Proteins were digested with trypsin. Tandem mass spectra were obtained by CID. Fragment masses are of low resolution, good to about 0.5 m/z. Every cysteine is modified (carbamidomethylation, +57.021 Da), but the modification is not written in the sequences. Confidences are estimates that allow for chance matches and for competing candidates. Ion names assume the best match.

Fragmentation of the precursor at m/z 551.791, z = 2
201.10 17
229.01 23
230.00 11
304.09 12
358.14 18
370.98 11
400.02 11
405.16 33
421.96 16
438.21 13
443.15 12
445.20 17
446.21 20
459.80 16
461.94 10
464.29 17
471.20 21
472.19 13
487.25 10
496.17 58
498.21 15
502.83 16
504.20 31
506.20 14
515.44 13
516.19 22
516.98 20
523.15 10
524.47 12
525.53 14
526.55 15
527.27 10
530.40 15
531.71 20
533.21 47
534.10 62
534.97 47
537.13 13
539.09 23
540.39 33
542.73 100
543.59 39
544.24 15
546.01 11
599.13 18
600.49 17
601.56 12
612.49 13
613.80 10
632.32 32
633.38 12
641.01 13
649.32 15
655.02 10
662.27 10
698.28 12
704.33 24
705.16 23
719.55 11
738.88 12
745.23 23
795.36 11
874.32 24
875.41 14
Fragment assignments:
y2: 304.09
y3: 405.16
y4: 504.20
y5: 632.32
y6: 745.23
y7: 874.32
b2: 229.01
b3: 358.14
b4: 471.20
b6: 698.28
a2: 201.10
parent-H2O(2+): 542.73
y5 13C: 633.38
y7 13C: 875.41
Candidate: DIELQVTER
Confidence in the match: 0.98
Chemical formula: C46H79N13O18
Intensity explained: 29%
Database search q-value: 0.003
Order taken from the database: D1-I2, E8-R9